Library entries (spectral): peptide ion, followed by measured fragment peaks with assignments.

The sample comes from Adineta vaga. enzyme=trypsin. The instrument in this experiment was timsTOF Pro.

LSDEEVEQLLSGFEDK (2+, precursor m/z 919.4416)
245.082 6
259.091 2 int EE
316.151 5 b3
373.171 2 y3-H2O
374.121 6 int DEE
391.182 7 y3
417.201 3 a4
427.181 3 b4-H2O
443.198 1
445.177 2
445.193 9 b4
456.181 2
461.155 8 int SDEE
473.189 2 int DEEV
532.230 2
536.205 2
538.219 4
538.253 8 y4
542.205 3
544.266 2
546.248 5
553.301 1
556.227 5 b5-H2O
560.221 11
574.237 27 b5
595.273 28 y5
616.937 2
627.298 2
628.285 3
637.288 1
645.311 4 a6
647.314 2
655.298 5 b6-H2O
661.269 2
665.298 2
670.380 2
671.249 2
673.307 28 b6
680.364 2
682.307 60 y6
686.334 2
689.276 4
700.275 2
704.296 2
713.378 2
720.373 2
743.373 2
744.331 2
762.381 3
774.349 2 a7
784.324 1
784.422 2
795.391 38 y7
796.361 3
802.346 13 b7
817.331 3
819.382 4 y14^2
831.344 2
837.899 2
843.385 2
865.412 2
882.885 2
889.461 3
896.865 1
908.475 25 y8
910.463 3
912.402 4 b8-H2O
913.365 2
930.405 20 b8
956.460 2
960.445 2
987.495 2
996.253 2
998.475 2
1015.500 2 a9
1019.528 2
1025.485 4 b9-H2O
1036.532 21 y9
1043.488 21 b9
1130.509 1
1139.551 4 b10-NH3
1147.556 2 y10-H2O
1149.557 2
1156.576 14 b10
1156.615 1
1165.574 41 y10
1225.573 4
1243.605 4 b11
1264.593 3
1264.644 15 y11
1393.687 8 y12
1510.645 3
1522.729 2 y13
1619.748 4 y14-H2O
1819.858 26
1835.958 3
1837.875 100 parent
1841.001 4
3678.567 5
5000.000 11
Chance of being right: 0.99